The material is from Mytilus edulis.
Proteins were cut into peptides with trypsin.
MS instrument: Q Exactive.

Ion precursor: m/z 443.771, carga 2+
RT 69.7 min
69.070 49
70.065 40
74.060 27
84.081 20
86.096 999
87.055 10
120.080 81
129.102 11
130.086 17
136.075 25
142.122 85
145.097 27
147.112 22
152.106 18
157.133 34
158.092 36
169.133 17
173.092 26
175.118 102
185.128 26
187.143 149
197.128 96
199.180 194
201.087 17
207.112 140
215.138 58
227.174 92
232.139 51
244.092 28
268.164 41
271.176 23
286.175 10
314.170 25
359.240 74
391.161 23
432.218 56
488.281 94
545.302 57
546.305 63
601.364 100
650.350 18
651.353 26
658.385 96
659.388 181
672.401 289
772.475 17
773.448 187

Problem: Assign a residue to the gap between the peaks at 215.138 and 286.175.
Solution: Between the peaks lies a gap of 71.037, matching alanine (A), for which the residue mass is 71.037.

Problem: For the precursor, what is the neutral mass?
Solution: 885.527 Da, calculated as (m/z − 1.00728) × 2.

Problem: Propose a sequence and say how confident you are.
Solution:
#1 ITALEALR 99%

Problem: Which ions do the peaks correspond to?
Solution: 86.096 is Imm-L/I | 672.401 is y6 | 773.448 is y7 | 187.143 is a2 | 175.118 is y1 | 601.364 is y5 | 197.128 is b2-H2O | 488.281 is y4 | 359.240 is y3 | 215.138 is b2 | 268.164 is b3-H2O | 158.092 is y1-NH3 | 157.133 is internal-AL-CO | 74.060 is Imm-T | 145.097 is internal-TA-CO | 173.092 is internal-TA | 185.128 is internal-AL | 314.170 is internal-ALE | 271.176 is y2-NH3 | 201.087 is internal-EA | 286.175 is b3

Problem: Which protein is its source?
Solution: calcium/calmodulin-dependent protein kinase (MEDL_34569, A0A8S3SJZ9), residues 196 to 203.